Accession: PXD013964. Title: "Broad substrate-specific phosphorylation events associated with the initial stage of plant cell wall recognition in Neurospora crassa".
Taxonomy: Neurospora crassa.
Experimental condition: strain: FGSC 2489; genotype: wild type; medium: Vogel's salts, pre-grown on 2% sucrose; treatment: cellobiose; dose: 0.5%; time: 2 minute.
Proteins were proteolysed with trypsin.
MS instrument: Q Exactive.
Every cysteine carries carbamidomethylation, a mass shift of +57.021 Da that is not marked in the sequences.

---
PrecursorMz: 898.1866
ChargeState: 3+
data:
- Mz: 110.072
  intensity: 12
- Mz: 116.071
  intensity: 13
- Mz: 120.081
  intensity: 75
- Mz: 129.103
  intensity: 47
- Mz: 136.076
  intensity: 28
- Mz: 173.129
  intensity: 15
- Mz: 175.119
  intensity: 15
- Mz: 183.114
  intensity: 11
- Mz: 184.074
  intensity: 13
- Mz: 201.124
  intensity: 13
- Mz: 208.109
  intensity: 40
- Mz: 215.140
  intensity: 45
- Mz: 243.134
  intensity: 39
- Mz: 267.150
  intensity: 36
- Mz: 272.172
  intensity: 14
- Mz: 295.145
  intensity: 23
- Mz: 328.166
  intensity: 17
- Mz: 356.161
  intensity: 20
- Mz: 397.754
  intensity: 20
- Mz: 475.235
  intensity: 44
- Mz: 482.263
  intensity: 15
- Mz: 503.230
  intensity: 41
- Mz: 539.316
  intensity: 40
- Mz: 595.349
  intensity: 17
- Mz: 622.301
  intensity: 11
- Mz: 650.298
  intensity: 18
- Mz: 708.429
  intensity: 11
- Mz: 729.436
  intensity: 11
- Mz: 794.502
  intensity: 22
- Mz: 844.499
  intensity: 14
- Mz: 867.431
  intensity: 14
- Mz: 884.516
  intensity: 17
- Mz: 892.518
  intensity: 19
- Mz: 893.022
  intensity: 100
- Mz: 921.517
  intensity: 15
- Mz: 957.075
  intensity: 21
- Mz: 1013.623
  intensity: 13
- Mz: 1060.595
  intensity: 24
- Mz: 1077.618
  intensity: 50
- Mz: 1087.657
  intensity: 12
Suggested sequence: QPFFFLKPPSSIILPGEGPVIRPR - 90%
Chemical formula: C130H202N32O30; Mass error: +4.3 ppm; Intensity explained: 68%; Protein: 2-keto-4-pentenoate hydratase (NCU03283, V5IR23); Position in protein: 42-65
Identified fragments:
120.081	F immonium
173.129	SI-CO internal
175.119	y1
183.114	SI-H2O internal
201.124	SI internal
208.109	b2-H2O
267.150	FF-CO internal
272.172	y2
295.145	FF internal
356.161	b3-NH3
397.754	y7(2+)
482.263	PPSSI internal
503.230	b4-NH3
539.316	y10(2+)
595.349	PPSSII internal
650.298	b5-NH3
794.502	y7
844.499	y16(2+)
884.516	y17-NH3(2+)
892.518	precursor-NH3(3+)
893.022	y17(2+)
957.075	y18(2+)
1013.623	y19(2+)
1060.595	y10-NH3
1077.618	y10